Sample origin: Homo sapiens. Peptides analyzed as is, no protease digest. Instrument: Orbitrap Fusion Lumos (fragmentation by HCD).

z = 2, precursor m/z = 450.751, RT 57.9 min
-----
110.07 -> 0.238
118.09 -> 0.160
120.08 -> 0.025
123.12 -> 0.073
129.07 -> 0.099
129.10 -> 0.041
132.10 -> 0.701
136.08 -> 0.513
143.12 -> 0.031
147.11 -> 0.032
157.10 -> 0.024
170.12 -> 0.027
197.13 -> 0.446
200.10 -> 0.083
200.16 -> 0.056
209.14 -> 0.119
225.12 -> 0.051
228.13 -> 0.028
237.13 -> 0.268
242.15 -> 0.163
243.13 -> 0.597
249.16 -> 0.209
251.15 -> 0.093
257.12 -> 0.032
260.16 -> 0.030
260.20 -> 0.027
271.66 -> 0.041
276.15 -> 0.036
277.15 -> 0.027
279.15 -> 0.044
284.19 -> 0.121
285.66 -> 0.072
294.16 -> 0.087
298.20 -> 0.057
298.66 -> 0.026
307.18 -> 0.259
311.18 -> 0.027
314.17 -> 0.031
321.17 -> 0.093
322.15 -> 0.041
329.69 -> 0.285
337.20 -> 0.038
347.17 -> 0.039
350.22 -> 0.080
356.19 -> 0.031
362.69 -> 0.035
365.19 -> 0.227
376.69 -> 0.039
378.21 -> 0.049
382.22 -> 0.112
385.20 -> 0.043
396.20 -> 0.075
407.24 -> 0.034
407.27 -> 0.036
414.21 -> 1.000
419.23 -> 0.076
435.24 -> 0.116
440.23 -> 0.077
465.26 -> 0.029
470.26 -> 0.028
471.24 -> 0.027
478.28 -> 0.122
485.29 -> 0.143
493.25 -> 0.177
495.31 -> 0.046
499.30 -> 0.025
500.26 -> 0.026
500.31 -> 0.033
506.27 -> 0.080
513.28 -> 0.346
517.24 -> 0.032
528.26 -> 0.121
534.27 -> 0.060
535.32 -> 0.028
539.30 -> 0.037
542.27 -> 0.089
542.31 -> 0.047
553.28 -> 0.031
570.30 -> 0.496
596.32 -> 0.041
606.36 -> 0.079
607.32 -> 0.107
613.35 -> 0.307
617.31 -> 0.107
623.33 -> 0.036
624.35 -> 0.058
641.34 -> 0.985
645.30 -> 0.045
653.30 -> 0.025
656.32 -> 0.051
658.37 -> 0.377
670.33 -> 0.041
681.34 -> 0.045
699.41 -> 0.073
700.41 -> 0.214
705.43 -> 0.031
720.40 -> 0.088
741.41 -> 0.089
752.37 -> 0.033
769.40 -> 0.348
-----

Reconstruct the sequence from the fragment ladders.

Given a precursor m/z of 450.751 and a charge of 2+, the neutral mass equals 899.487 Da.

y series, C-terminal end first, starting from the mass of water plus a proton (19.018):
y1 132.10: +113.08 = L/I
y2 260.16: +128.06 = Q
y 624.35: +364.19 = a stretch of undetermined residues
The last y ion falls 276.14 short of MH+, which corresponds to possibly L/I + Y (order not shown)

Take a proton (1.007) as the start and read the b series from the N-terminus:
b2 277.15: +276.14 = possibly L/I + Y (order not shown)
b3 414.21: +137.06 = H
b4 513.28: +99.07 = V
b5 570.30: +57.02 = G
b6 641.34: +71.04 = A
b7 769.40: +128.06 = Q
The whole peptide (MH+ - H2O) lies 113.08 above the last b ion, matching L/I

That gives <276.14>HVGAQL; these steps do not settle the rest. L = Leu or Ile.

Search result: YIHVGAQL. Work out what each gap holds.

276.14 = YI (calculated 276.147)
Peptide mass: 899.487 Da (calculated).

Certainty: very high
Marked peaks:
- y1, 132.10
- y2, 260.16
- y6, 624.35
- b2, 277.15
- b3, 414.21
- b4, 513.28
- b5, 570.30
- b5^2+, 285.66
- b6, 641.34
- b6^2+, 321.17
- b7, 769.40
- b7^2+, 385.20
- y2-H2O, 242.15
- y2-NH3, 243.13
- y3-NH3, 314.17
- y5-NH3, 470.26
- y6-NH3, 607.32
- y7-NH3, 720.40
- b3-H2O, 396.20
- b6-H2O, 623.33
- b7-NH3, 752.37
- b7-NH3^2+, 376.69
- a2, 249.16
- a4, 485.29
- a5, 542.31
- a6, 613.35
- a7, 741.41
- internal GA, 129.07
- internal VG-CO, 129.10
- internal VG, 157.10
- internal AQ, 200.10
- internal HV-CO, 209.14
- internal VGA, 228.13
- internal HV, 237.13
- internal IH, 251.15
- internal GAQ, 257.12
- internal HVG, 294.16
- internal IHV, 350.22
- internal VGAQ, 356.19
- internal HVGA, 365.19
- internal IHVG, 407.24
- Imm-H, 110.07
- Imm-Y, 136.08